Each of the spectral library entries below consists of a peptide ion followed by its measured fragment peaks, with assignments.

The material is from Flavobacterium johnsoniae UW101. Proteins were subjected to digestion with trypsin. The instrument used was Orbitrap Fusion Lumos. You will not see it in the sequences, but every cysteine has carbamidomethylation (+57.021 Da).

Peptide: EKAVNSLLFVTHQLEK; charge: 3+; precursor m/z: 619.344
1001.534(100%) y8
755.400(94%) y6
854.467(65%) y7
240.133(59%) b2-H2O
1114.617(59%) y9
654.353(47%) y5
517.295(28%) y4
726.388(27%)
315.165(27%) b6++
367.170(24%) internal-THQ
311.170(22%) b3-H2O
258.143(20%) b2
613.305(18%)
707.368(17%)
609.294(17%)
266.123(17%) internal-HQ
329.180(17%) b3
500.271(16%) y4-NH3
222.122(16%)
724.394(16%) b7-H2O
239.112(16%) internal-TH
499.284(16%) y4-H2O
410.237(15%) b4-H2O
611.311(15%) b6-H2O
742.405(14%) b7
428.247(14%) b4
297.154(13%)
293.159(13%)
372.185(13%) internal-AVNS
480.254(12%) internal-THQL
466.239(12%) internal-VTHQ
202.081(12%) internal-NS
594.286(12%)
389.237(11%) y3
276.154(11%) y2
629.322(11%) b6
508.248(10%) internal-HQLE
557.813(10%) y9++
378.204(10%) y6++
839.472(10%)
837.474(9%) b8-H2O
820.456(9%)
173.127(9%) internal-SL-CO
382.243(9%)
219.148(8%)
171.111(8%) internal-AV
327.681(8%) y5++
233.163(8%)
301.149(7%) internal-VNS
579.321(7%)
725.384(7%) b7-NH3
968.513(7%)
327.164(7%)
354.175(7%)
201.122(7%) internal-SL
524.279(7%) b5-H2O
714.891(7%) y12++
984.530(7%)
353.217(7%)
467.257(7%)
737.388(7%) y6-H2O
1227.701(7%) y10
856.488(7%)
612.304(6%)
Confidence: firm, 99%

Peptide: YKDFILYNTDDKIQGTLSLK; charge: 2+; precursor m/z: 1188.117
407.191(100%) b3
376.185(93%) internal-DFI
1595.817(88%) y14
419.191(87%)
263.101(81%) internal-DF
987.612(74%) y9
618.378(67%) y6
554.260(65%) b4
1708.900(65%) y15
859.519(64%) y8
1432.753(62%) y13
667.343(58%) b5
347.227(56%) y3
729.413(55%) y7-NH3
292.164(51%) b2
639.348(48%) a5
746.437(47%) y7
1102.639(45%) y10
504.280(41%) internal-KDFI
780.424(41%) b6
1318.711(40%) y12
532.275(35%)
389.180(35%) b3-H2O
752.431(33%) a6
1415.732(31%) y13-NH3
261.159(31%) internal-FI
943.485(31%) b7
1217.674(31%) y11
244.128(31%) internal-KD
260.196(30%) y2
460.310(30%) y4
272.123(27%)
489.269(27%) internal-DFIL
235.107(27%) internal-DF-CO
728.425(24%) y7-H2O
1578.791(24%) y14-NH3
526.265(22%) a4
850.389(22%)
617.363(22%)
978.448(18%)
785.379(18%)
963.473(18%)
830.406(18%)
391.196(18%) internal-KDF
359.190(17%) internal-GTLS
254.112(17%)
1231.592(16%)
928.433(16%)
1091.529(15%)
1084.633(15%) y10-H2O
247.142(15%)
1640.885(14%)
275.137(14%) b2-NH3
561.361(14%) y5
969.596(14%) y9-H2O
270.180(13%)
841.403(13%)
1042.532(13%)
469.239(13%)
1629.790(13%)
1409.269(13%)
815.387(12%)
994.209(12%)
343.200(12%)
Confidence: firm, 99%

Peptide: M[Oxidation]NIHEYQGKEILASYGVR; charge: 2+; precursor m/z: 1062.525
385.254(100%)
1483.777(62%) y13
175.118(58%) y1
1031.026(52%) parent-CH4SO++ isotope
1045.530(51%)
1613.825(50%)
1044.539(47%)
1192.660(43%) y11
1320.719(41%) y12
577.271(38%) b5-CH4SO
875.442(37%) y15++
999.541(36%)
1007.548(36%) y9
1612.807(34%) y14
375.168(29%) b3
1030.523(28%) parent-CH4SO++
878.503(27%) y8
387.162(27%)
604.387(26%)
178.209(24%)
267.108(24%)
652.339(22%) y6
1750.849(20%)
262.085(18%) b2
641.265(18%) b5
816.701(18%)
1431.694(17%)
691.420(17%)
251.150(17%)
1602.513(17%)
740.333(16%) b6-CH4SO
1135.631(16%) y10
603.381(16%)
667.905(16%)
534.237(15%)
301.051(14%)
174.001(13%)
185.773(12%)
159.150(12%)
194.032(12%)
187.459(11%)
Confidence: firm, 99%

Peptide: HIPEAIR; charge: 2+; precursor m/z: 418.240
585.332(100%) y5
223.154(87%) a2
110.070(40%) immonium H
251.149(31%) b2
175.118(30%) y1
129.101(18%)
573.286(16%)
579.333(15%)
359.238(13%) y3
178.133(13%)
147.112(12%)
298.138(11%) internal-PEA
698.414(7%) y6
230.095(7%)
120.080(6%)
130.085(6%)
226.117(6%)
136.075(6%)
204.133(5%)
568.307(5%) y5-NH3
138.065(5%)
180.101(5%)
369.198(5%)
227.101(5%) internal-PE
206.128(5%)
657.324(5%)
246.180(5%)
173.091(5%)
187.143(5%)
139.085(4%)
185.128(4%) internal-AI
254.112(4%)
383.227(4%)
158.091(4%) y1-NH3
258.090(4%)
169.132(4%)
233.130(3%)
349.182(3%)
218.148(3%)
319.161(3%)
143.117(3%)
253.618(3%)
251.173(3%)
157.107(3%) y1-H2O
260.196(3%)
352.172(3%)
185.164(3%)
167.080(2%)
777.279(2%)
318.147(2%)
261.156(2%)
516.266(2%)
293.169(2%) y5++
195.087(2%)
159.057(2%)
197.127(2%)
285.134(2%)
134.837(2%)
243.035(2%)
167.117(2%)
183.111(2%)
200.919(2%)
139.225(2%)
166.059(2%)
Confidence: good, 85%